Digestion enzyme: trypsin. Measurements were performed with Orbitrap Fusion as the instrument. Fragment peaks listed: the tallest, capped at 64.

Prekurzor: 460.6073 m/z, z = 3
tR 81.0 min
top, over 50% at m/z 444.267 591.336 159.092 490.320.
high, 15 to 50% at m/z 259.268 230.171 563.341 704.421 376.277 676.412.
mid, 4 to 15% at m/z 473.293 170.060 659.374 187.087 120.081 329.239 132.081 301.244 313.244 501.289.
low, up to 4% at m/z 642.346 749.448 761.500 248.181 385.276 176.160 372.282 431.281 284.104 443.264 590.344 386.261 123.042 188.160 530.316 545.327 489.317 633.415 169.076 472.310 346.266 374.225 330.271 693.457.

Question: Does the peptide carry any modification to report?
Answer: Yes, as follows: a TMT 6/10/11-plex tag on the N-terminus and a TMT 6/10/11-plex tag on K7.

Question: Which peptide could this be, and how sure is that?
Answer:
1. [TMT6plex]-VDFLWNK[TMT6plex] (prob. 99%)

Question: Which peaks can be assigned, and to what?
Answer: 376.277 y1 | 490.320 y2 | 329.239 b1 | 444.267 b2 | 591.336 b3 | 704.421 b4 | 472.310 y2-H2O | 473.293 y2-NH3 | 659.374 y3-NH3 | 301.244 a1 | 563.341 a3 | 120.081 imm. F | 159.092 imm. W | 230.171 cleaved tag

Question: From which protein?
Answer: Thioredoxin reductase (trxB, P80880), residues 196 to 202.

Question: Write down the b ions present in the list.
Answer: b1, b2, b3 and b4.

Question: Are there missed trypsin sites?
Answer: There are none.